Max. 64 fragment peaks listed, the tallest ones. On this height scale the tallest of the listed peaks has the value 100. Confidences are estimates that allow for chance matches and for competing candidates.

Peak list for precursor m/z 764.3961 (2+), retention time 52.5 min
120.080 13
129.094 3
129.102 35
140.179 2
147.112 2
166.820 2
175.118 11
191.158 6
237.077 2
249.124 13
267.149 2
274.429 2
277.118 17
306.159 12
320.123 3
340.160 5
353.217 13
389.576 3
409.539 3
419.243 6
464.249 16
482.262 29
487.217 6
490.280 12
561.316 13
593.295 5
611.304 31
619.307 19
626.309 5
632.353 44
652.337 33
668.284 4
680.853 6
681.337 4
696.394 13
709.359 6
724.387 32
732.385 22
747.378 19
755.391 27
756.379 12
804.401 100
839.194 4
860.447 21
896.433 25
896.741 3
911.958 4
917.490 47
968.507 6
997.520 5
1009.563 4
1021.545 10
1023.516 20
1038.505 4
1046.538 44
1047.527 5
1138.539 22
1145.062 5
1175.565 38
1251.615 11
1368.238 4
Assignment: [Gln->pyro-Glu]-QLKEELGDAAAIMR, probability 99%
Mods: cyclisation to pyroglutamate on the N-terminus
Mass error: +0.9 ppm
Bond coverage: 12 of 13
Neutral mass: 1526.778 Da
Order taken from the database: Q1-L2
Interpreted peaks: 175.118 = y1, 306.159 = y2, 353.217 = b3, 419.243 = y3, 464.249 = b4-H2O, 482.262 = b4, 490.280 = y4, 561.316 = y5, 593.295 = b5-H2O, 611.304 = b5, 632.353 = y6, 652.337 = y12++, 696.394 = a6, 724.387 = b6, 747.378 = y7, 755.391 = parent-H2O++, 804.401 = y8, 896.433 = b8, 917.490 = y9, 1038.505 = b10, 1046.538 = y10, 1175.565 = y11

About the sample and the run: Taxon: Homo sapiens. Frag. method: HCD.